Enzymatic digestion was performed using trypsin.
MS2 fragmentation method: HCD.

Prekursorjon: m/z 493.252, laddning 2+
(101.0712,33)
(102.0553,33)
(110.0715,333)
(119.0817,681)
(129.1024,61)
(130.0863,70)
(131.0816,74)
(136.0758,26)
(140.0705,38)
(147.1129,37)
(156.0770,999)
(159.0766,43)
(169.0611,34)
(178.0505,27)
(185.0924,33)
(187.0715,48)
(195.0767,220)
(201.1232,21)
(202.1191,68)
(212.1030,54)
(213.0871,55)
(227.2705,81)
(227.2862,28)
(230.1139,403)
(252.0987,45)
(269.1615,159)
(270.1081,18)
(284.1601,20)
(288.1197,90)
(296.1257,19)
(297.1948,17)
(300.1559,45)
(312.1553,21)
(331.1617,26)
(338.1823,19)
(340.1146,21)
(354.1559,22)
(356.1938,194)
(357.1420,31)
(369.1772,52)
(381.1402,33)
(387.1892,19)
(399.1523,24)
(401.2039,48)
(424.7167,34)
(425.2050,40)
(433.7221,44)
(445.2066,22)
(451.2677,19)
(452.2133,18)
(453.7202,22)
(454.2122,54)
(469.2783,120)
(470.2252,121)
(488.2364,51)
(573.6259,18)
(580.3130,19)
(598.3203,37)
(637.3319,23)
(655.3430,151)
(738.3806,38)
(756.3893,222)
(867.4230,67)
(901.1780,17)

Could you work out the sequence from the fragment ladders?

The precursor at m/z 493.252 with charge 2+ has a neutral mass of 984.489 Da.

y ladder from the C-terminus, baseline water + proton = 19.018:
y1 156.0770: +137.0592 = H
y2 269.1615: +113.0845 = L/I
y3 356.1938: +87.0323 = S
y4 469.2783: +113.0845 = L/I
y5 598.3203: +129.0420 = E
y6 655.3430: +57.0227 = G
y7 756.3893: +101.0463 = T
Subtracting the last y ion from MH+: 229.11 = a mass that would fit Q + T

b series | from N-terminus | start H+ (1.007):
b2 230.1139: +229.1066 = a mass that would fit Q + T
b3 331.1617: +101.0478 = T

Sequence with mass gaps: [229.1066 Da]TGELSLH. Each L may be isoleucine.

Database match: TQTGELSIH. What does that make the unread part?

TQ accounts for the 229.1066 gap (calc. 229.106).
Peptide mass: 984.488 Da (calculated).

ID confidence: 99%
Fragment ions:
- y1, 156.0770
- b2, 230.1139
- H immonium, 110.0715
- y7, 756.3893
- y3, 356.1938
- y2, 269.1615
- y6, 655.3430
- y4, 469.2783
- internal-TGE, 288.1197
- internal-TG-CO, 131.0816
- a2, 202.1191
- y8-NH3, 867.4230
- b2-NH3, 213.0871
- b2-H2O, 212.1030
- internal-TGEL, 401.2039
- internal-GE, 187.0715
- internal-GEL, 300.1559
- y8-H2O++, 433.7221
- internal-TG, 159.0766
- y7-H2O, 738.3806
- y5, 598.3203
- internal-GE-H2O, 169.0611
- Q immonium, 101.0712
- E immonium, 102.0553
- b3, 331.1617
- y6-H2O, 637.3319
- internal-LS, 201.1232
- internal-GELS, 387.1892
- y3-H2O, 338.1823
- y5-H2O, 580.3130
- y4-H2O, 451.2677
- internal-TGE-H2O, 270.1081